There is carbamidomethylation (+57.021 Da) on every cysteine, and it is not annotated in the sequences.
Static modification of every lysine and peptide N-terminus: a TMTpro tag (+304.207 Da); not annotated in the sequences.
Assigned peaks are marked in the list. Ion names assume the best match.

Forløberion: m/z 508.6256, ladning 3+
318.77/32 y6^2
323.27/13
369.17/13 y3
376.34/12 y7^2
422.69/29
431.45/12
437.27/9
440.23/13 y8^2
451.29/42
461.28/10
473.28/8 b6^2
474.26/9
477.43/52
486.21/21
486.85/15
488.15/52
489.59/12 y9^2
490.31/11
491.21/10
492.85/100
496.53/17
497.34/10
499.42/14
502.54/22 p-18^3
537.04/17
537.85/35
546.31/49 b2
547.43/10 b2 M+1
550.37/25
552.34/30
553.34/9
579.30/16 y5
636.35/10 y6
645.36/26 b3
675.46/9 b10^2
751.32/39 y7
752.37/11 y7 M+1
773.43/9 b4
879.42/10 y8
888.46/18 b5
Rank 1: LQVQN(+0.98)GPIGHR [confident, 99%]
Calculated monoisotopic mass: 1522.8541 Da
Error: +0.6 ppm
Backbone bonds with an ion: 7 of 10
Protein match: Synaptojanin-2-binding protein (SYNJ2BP, P57105)
Location: 100-110
Stretches of unproven order: L1-Q2, P7-I8, G9-H10

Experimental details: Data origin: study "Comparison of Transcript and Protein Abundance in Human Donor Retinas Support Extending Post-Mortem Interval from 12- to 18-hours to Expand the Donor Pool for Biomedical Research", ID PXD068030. This one is from Homo sapiens. Recorded for this sample: material: retina (macular punch inferior to fovea); mixed in multiplex: post-mortem interval 12 h and 18 h, 7 donors; fraction: high pH fraction 23% acetonitrile. The proteins had been digested by trypsin. MS2 spectra: CID, acquired on Orbitrap Eclipse. The fragment scans are low resolution (about ±0.5 m/z).